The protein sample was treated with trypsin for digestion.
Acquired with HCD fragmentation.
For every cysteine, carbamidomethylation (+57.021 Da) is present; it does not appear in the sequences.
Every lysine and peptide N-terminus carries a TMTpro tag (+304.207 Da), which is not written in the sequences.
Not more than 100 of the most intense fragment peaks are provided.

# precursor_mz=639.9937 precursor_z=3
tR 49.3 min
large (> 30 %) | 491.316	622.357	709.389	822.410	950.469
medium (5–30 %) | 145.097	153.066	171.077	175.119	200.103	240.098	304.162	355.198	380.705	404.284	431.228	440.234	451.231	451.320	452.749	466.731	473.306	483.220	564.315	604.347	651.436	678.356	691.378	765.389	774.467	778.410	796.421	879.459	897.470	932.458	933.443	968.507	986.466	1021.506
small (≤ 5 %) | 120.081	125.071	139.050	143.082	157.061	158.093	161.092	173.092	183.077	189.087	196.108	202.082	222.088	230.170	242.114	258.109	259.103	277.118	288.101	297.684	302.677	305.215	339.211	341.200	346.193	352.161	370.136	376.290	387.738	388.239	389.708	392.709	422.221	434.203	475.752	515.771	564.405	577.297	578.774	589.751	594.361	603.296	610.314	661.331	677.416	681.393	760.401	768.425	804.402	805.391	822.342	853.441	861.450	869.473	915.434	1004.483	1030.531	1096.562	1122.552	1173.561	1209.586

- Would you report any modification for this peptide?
  No, there is none to report.

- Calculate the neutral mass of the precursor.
  1916.959 Da, found by subtracting 1.00728 from the m/z and multiplying the difference by 3.

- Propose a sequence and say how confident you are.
  VSMSSTAQGSNIFER (confidence 99%)

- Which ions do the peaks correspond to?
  {"822.410": "y7", "950.469": "y8", "622.357": "b3", "709.389": "b4", "491.316": "b2", "778.410": "b5-H2O", "933.443": "y8-NH3", "175.119": "y1", "1021.506": "y9", "765.389": "y6", "879.459": "b6-H2O", "451.231": "y3", "404.284": "b1", "796.421": "b5", "968.507": "b7", "897.470": "b6", "691.378": "b4-H2O", "678.356": "y5", "564.315": "y4", "473.306": "b2-H2O", "304.162": "y2", "932.458": "y8-H2O", "466.731": "y8-H2O 2+", "604.347": "b3-H2O", "200.103": "int. AQ", "145.097": "int. TA-CO", "171.077": "int. ST-H2O", "594.361": "a3", "804.402": "y7-H2O", "805.391": "y7-NH3", "1122.552": "y10", "376.290": "a1", "434.203": "y3-NH3", "1004.483": "y9-NH3", "173.092": "int. TA", "681.393": "a4", "158.093": "y1-NH3", "768.425": "a5", "305.215": "whole tag", "869.473": "a6", "661.331": "y5-NH3", "259.103": "int. GSN", "277.118": "int. FE", "202.082": "int. SN", "120.081": "F immonium", "1096.562": "b8", "189.087": "int. ST", "1209.586": "y11", "161.092": "int. ST-CO"}

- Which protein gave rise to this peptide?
  Syndecan-4 (Sdc4, O35988), residues 129 to 143.

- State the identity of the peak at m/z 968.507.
  Peak m/z 968.507 -> b7: the first 7 residues (VSMSSTA), charge 1+.

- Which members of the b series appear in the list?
  b1, b2, b3, b4, b5, b6, b7 and b8.